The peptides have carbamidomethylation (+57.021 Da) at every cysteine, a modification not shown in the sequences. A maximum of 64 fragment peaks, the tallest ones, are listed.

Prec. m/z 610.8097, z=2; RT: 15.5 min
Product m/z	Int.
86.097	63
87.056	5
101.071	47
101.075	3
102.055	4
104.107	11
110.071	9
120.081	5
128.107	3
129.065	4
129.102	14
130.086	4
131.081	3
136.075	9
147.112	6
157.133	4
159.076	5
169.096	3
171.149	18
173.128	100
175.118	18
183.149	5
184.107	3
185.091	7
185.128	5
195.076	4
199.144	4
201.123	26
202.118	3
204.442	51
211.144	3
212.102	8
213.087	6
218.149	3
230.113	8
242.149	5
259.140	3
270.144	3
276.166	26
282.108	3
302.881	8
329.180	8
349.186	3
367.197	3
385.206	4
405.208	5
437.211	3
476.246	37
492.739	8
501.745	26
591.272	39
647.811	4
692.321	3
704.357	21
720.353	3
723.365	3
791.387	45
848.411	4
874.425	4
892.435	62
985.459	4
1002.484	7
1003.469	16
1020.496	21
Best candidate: SLQTSLDAETR (prob. 0.99)
Modifications: none
Chemical formula: C49H85N15O21
Explained intensity: 71%
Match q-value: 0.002
Measured neutral mass: 1219.605 Da
Termini: one end was not made by the enzyme
Matched peaks: y1 (175.118), y2 (276.166), y3 (405.208), y4 (476.246), y5 (591.272), y6 (704.357), y7 (791.387), y8 (892.435), y9 (1020.496), b2 (201.123), b3 (329.180), y2-17 (259.140), y8-18 (874.425), y9-18 (1002.484), y9-17 (1003.469), y9-18^2 (501.745), a2 (173.128), internal QT-28 (202.118), internal QT-18 (212.102), internal QT (230.113), internal LQ (242.149), imm(L/I) (86.097), imm(Q) (101.071), imm(E) (102.055)

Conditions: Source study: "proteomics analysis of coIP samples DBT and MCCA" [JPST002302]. Biological source: Mus musculus. Experimental condition: treatment: anti-MCCA antibody pull-down. Proteins were digested with trypsin. Fragmentation: HCD; instrument: Q Exactive.